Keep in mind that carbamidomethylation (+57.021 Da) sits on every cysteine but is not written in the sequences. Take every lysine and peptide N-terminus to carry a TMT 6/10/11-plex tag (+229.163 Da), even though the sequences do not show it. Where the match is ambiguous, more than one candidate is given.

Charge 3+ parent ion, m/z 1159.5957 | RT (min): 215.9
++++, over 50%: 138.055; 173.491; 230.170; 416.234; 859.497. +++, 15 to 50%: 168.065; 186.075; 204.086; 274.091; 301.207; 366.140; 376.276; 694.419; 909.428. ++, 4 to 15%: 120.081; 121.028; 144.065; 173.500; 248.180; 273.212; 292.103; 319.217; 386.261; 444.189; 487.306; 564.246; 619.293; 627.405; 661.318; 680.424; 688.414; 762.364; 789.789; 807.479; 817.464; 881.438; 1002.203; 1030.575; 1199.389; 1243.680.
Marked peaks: {"120.081": "immonium F", "230.170": "whole tag", "273.212": "a1", "301.207": "b1", "416.234": "b2", "661.318": "b4", "688.414": "y4", "762.364": "b5", "817.464": "y5", "859.497": "y11^2", "881.438": "a6", "909.428": "b6"}
Top candidate: ADMNTFPNFTFEDPKFEAVEKPQS
Confidence in the match: probable, 90%
Modifications: only the fixed ones
Theoretical neutral mass: 3475.7578 Da
Precursor error: +2.1 ppm
Bond coverage: 8 of 23
From protein: ATP synthase peripheral stalk subunit F6, mitochondrial (ATP5PF, P13618)
Protein positions: 53-76
Taxon: Sus scrofa
Observed mass: 3475.765 Da
Residues whose order the peaks leave open: M3-N4, P7-D13, P14-V19, K21-S24

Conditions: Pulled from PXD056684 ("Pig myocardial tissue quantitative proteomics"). The specimen is from Sus scrofa domesticus. Recorded for this sample: strain: Large White; material: myocardial tissue. The proteins underwent trypsin digestion. Fragmentation: HCD; instrument: Orbitrap Fusion.